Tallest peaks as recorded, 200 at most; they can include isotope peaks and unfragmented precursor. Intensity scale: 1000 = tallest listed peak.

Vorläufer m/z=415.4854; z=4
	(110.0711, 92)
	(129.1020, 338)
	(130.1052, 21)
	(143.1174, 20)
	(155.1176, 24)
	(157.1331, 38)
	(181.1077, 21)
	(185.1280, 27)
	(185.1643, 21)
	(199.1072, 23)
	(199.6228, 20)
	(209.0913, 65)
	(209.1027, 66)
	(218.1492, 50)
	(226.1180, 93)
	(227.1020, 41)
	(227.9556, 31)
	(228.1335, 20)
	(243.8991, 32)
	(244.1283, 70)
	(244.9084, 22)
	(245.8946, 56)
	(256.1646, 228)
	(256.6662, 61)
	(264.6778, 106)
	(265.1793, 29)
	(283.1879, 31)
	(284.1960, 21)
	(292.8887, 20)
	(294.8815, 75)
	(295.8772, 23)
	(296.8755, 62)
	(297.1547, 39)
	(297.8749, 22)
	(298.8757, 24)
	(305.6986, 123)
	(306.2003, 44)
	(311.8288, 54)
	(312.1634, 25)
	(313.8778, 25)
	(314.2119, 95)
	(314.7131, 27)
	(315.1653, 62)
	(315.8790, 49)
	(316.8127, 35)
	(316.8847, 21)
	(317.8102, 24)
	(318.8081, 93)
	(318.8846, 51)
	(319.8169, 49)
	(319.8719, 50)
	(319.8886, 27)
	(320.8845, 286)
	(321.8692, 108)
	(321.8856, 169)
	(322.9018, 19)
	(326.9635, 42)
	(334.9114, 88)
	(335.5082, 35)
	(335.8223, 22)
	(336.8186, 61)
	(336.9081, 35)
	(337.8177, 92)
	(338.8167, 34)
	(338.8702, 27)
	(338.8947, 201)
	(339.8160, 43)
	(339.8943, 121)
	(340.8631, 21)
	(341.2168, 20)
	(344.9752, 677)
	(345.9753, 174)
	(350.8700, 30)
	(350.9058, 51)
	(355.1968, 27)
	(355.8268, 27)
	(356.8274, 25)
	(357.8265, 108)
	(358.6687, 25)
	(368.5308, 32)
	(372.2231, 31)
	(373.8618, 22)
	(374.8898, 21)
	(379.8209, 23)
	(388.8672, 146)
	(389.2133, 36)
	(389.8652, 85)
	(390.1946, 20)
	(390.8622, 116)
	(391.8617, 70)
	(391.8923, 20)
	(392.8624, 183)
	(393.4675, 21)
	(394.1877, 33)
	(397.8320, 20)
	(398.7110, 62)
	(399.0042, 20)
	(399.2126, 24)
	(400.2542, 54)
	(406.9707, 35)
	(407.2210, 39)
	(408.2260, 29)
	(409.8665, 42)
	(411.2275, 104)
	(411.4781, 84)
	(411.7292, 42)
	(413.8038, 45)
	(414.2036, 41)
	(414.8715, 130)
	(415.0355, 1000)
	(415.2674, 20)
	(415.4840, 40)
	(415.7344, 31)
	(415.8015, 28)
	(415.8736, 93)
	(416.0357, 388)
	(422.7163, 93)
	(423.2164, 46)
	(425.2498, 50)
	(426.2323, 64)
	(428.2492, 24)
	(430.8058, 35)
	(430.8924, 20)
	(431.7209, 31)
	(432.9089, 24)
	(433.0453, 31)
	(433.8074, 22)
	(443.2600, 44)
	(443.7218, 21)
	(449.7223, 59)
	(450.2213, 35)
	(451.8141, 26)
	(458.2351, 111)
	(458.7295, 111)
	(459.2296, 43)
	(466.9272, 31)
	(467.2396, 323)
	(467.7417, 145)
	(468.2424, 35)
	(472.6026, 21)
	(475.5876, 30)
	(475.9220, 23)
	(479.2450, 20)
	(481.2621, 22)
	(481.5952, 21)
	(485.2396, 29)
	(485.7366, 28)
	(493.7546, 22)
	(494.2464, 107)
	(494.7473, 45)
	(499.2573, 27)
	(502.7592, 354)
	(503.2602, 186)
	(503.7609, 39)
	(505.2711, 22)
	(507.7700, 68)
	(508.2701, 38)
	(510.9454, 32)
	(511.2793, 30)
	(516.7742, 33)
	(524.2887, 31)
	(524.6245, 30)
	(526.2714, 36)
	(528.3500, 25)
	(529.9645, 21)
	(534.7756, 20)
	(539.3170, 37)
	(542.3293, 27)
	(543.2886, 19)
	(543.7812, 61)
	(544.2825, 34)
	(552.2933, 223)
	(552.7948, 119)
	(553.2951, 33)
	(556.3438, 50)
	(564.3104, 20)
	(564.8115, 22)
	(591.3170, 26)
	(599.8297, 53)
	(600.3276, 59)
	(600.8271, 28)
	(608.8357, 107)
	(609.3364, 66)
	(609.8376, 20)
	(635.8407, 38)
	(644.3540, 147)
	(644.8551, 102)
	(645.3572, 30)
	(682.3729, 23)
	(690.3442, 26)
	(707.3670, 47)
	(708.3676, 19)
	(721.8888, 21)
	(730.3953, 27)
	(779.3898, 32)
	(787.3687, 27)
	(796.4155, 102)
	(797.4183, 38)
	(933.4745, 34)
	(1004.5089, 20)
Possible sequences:
  KDKAIVAHNRHGNKA: 99%
Theoretical neutral mass: 1657.9125 Da | Error: +0.0 ppm | Explained intensity: 33% | Cleavages seen: 12 of 14 | Protein: Platelet endothelial cell adhesion molecule (PECAM1, P16284) | Protein positions: 274-288
Peak annotations:
mz,ion
110.0711,imm H
218.1492,y2
226.1180,b2-H2O
227.1020,b2-NH3
244.1283,b2
284.1960,internal-AIV
311.8288,y8³⁺
312.1634,y8³⁺ isotope
315.1653,y3-NH3
335.5082,y9³⁺
355.1968,b3-NH3
368.5308,y10³⁺
372.2231,b3
389.2133,y4
390.1946,y7-NH3²⁺
398.7110,y7²⁺
399.2126,y7²⁺ isotope
411.2275,p-NH3⁴⁺
411.4781,p-NH3⁴⁺ isotope
411.7292,p-NH3⁴⁺ 2nd isotope
415.2674,a4
415.4840,p⁴⁺
415.7344,p⁴⁺ isotope
425.2498,b4-H2O
426.2323,b4-NH3
428.2492,internal-DKAI
443.2600,b4
458.7295,y8-NH3²⁺
459.2296,y8-NH3²⁺ isotope
467.2396,y8²⁺
467.7417,y8²⁺ isotope
468.2424,y8²⁺ 2nd isotope
472.6026,y13³⁺
479.2450,internal-AHNR
481.2621,b13³⁺
481.5952,b13³⁺ isotope
494.2464,y9-NH3²⁺
494.7473,y9-NH3²⁺ isotope
502.7592,y9²⁺
503.2602,y9²⁺ isotope
503.7609,y9²⁺ 2nd isotope
510.9454,y14³⁺
511.2793,y14³⁺ isotope
526.2714,y5
528.3500,a5
539.3170,b5-NH3
543.7812,y10-NH3²⁺
544.2825,y10-NH3²⁺ isotope
552.2933,y10²⁺
552.7948,y10²⁺ isotope
553.2951,y10²⁺ 2nd isotope
556.3438,b5
600.3276,y11-NH3²⁺
600.8271,y11-NH3²⁺ isotope
608.8357,y11²⁺
609.3364,y11²⁺ isotope
609.8376,y11²⁺ 2nd isotope
635.8407,y12-NH3²⁺
644.3540,y12²⁺
644.8551,y12²⁺ isotope
645.3572,y12²⁺ 2nd isotope
682.3729,y6
779.3898,y7-NH3
796.4155,y7
797.4183,y7 isotope
933.4745,y8
1004.5089,y9

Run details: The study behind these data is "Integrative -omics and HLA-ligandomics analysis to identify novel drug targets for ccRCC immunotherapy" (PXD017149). Organism(s): Homo sapiens. Experimental condition: material: tumor tissue; clinical group: clear cell renal cell carcinoma; extract: HLA class II peptides (Tü39 and L243 immunoprecipitation). Note that the peptides were measured with no protease digestion. The fragmentation method was HCD, and the measurements were made on LTQ Orbitrap.